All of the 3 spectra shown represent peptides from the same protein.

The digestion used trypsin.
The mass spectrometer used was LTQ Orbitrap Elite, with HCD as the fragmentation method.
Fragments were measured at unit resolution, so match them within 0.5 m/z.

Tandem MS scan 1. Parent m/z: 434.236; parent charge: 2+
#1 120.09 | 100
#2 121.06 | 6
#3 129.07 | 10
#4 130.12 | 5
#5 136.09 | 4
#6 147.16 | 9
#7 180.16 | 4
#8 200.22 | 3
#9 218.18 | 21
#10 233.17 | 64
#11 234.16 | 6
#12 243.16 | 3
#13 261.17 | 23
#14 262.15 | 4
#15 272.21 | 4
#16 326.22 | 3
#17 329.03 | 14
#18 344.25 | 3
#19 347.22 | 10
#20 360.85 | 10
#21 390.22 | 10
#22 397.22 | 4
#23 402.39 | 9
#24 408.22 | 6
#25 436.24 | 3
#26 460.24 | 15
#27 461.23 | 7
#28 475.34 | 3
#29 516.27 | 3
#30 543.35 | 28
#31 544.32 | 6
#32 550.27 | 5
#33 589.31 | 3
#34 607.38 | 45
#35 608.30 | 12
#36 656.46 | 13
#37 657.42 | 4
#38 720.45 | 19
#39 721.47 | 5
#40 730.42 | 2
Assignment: FLM[+15.9949]IEAK [confident]
Fragment matches: 129.07: y1-H2O, 147.16: y1, 200.22: y2-H2O, 218.18: y2, 233.17: a2, 243.16: b2-H2O, 261.17: b2, 347.22: y3, 360.85: y6 2+, 390.22: b3-H2O, 408.22: b3, 460.24: y4, 589.31: y5-H2O, 607.38: y5, 608.30: y5 isotope, 720.45: y6

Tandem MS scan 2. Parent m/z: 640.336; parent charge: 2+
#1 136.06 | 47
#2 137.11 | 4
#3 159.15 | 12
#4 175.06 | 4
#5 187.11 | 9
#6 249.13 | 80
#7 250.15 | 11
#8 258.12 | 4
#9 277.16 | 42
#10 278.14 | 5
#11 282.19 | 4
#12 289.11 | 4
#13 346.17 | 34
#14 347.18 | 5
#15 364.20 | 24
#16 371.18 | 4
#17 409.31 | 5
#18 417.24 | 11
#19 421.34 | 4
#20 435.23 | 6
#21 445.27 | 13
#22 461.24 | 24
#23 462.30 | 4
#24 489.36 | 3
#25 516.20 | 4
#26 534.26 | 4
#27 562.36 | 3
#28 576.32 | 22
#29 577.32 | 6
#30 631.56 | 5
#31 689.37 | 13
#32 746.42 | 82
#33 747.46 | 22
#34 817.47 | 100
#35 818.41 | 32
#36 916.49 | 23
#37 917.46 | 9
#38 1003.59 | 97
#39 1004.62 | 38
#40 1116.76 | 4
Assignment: YLSVAGLDTANR [confident]
Fragment matches: 175.06: y1, 249.13: a2, 277.16: b2, 289.11: y2, 346.17: b3-H2O, 364.20: b3, 409.31: y8 2+, 435.23: a4, 445.27: b4-H2O, 461.24: y4, 462.30: y4 isotope, 516.20: b5-H2O, 534.26: b5, 576.32: y5, 577.32: y5 isotope, 631.56: p-H2O 2+, 689.37: y6, 746.42: y7, 747.46: y7 isotope, 817.47: y8, 818.41: y8 isotope, 916.49: y9, 917.46: y9 isotope, 1003.59: y10, 1004.62: y10 isotope, 1116.76: y11

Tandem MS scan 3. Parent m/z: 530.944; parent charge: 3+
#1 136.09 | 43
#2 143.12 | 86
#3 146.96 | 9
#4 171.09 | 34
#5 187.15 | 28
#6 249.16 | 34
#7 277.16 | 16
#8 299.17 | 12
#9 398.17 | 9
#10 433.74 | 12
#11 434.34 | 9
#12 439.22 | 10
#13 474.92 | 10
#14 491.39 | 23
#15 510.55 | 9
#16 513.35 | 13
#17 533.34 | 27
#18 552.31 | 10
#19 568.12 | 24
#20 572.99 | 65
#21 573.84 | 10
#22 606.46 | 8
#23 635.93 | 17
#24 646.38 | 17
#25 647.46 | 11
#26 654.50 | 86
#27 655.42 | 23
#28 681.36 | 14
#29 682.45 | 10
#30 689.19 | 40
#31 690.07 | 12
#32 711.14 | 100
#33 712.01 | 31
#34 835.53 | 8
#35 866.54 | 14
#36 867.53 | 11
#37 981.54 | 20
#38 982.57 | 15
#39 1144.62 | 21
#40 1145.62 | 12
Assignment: AVLYYDGKELYTR [confident]
Fragment matches: 136.09: imm. Y, 143.12: a2, 171.09: b2, 433.74: y7 2+, 439.22: y3, 491.39: y8 2+, 552.31: y4, 572.99: y9 2+, 654.50: y10 2+, 681.36: y5, 711.14: y11 2+, 866.54: y7, 981.54: y8, 982.57: y8 isotope, 1144.62: y9, 1145.62: y9 isotope

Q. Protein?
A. Kelch repeat-containing protein (Ccel_1097, B8HZV6, Ruminiclostridium cellulolyticum).